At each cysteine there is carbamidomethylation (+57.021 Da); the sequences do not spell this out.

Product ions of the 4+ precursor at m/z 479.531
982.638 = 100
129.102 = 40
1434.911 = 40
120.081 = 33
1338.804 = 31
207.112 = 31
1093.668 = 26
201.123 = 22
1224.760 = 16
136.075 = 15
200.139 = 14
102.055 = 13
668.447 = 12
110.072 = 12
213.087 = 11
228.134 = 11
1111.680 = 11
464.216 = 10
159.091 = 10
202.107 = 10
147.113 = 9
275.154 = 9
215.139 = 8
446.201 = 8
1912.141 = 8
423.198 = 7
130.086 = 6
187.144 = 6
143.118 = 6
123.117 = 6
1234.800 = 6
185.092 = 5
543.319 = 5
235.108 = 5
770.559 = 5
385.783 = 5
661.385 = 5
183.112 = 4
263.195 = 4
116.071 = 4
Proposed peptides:
1. SFQTINIEPDIKRLLK, probability 99%
Mods: none
Calculated monoisotopic mass: 1914.0938 Da
Explained intensity: 70%
Cleavages seen: 9 of 15
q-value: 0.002
Source protein: Glutathione peroxidase 2 (Gpx2, Q9JHC0)
Location: 172-187
Organism: Mus musculus
Precursor neutral mass: 1914.095 Da
Order not fixed by the main ion series: S1-F2, Q3-T4, P9-D10, I11-R13
What each peak is: y8 (982.638), y1-H2O (129.102), imm(F) (120.081), y11 (1338.804), a2 (207.112), y9-H2O (1093.668), y10 (1224.760), IN-CO internal (200.139), imm(E) (102.055), PD internal (213.087), IN internal (228.134), y9 (1111.680), b4 (464.216), y1 (147.113), TI internal (215.139), b4-H2O (446.201), y1-NH3 (130.086), y3 2+ (187.144), PD-CO internal (185.092), b2 (235.108), y6 (770.559), y6 2+ (385.783), y11-NH3 2+ (661.385)

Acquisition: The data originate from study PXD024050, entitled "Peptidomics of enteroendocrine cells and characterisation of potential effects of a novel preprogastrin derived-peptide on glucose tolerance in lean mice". Sample species: Mus musculus. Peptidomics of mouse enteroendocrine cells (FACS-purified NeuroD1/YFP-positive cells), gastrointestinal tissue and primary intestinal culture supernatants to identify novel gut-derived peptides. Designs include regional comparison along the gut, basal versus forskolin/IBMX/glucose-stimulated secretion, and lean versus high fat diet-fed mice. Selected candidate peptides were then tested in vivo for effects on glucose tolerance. No protease was added before measurement. Spectrometer: Q Exactive.